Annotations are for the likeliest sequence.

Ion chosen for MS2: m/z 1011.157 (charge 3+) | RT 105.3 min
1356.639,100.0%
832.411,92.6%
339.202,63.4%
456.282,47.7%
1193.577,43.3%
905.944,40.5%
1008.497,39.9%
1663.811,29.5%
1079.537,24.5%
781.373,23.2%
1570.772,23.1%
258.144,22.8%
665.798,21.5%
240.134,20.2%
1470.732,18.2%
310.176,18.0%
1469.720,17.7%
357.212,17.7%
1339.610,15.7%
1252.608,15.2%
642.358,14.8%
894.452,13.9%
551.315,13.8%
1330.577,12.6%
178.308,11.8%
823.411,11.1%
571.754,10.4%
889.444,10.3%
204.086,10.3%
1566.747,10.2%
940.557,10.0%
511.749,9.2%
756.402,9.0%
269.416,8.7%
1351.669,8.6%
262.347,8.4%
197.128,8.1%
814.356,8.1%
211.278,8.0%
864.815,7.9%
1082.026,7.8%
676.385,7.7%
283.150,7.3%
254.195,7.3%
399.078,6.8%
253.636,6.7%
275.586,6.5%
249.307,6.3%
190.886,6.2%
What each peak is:
| m/z | ion |
|---|---|
| 310.176 | y(2) +YK |
| 551.315 | y(5) +AGI |
| 781.373 | y(7) +DD |
| 894.452 | y(8) +I |
| 1008.497 | y(9) +N |
| 1079.537 | y(10) +A |
| 1193.577 | y(11) +N |
| 1356.639 | y(12) +Y |
| 1469.720 | y(13) +I |
| 1570.772 | y(14) +T |
| 258.144 | b(2) +[Carbamidomethyl]-IS |
| 357.212 | b(3) +V |
| 456.282 | b(4) +V |
| 642.358 | b(5) +W |
| 756.402 | b(6) +N |
| 1339.610 | y(12)-NH3 |
| 240.134 | b(2)-H2O |
| 339.202 | b(3)-H2O |
| 1330.577 | b(12)-H2O |
| 1470.732 | y(13) iso1 |
First choice: [Carbamidomethyl]-ISVVWNDDSSSTLTIYNANIDDAGIYK
Assignment confidence: 75%

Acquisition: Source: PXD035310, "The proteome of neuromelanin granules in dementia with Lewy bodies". This one is from Homo sapiens. Digestion protease: trypsin. Instrument = Orbitrap Fusion Lumos; fragmentation = HCD.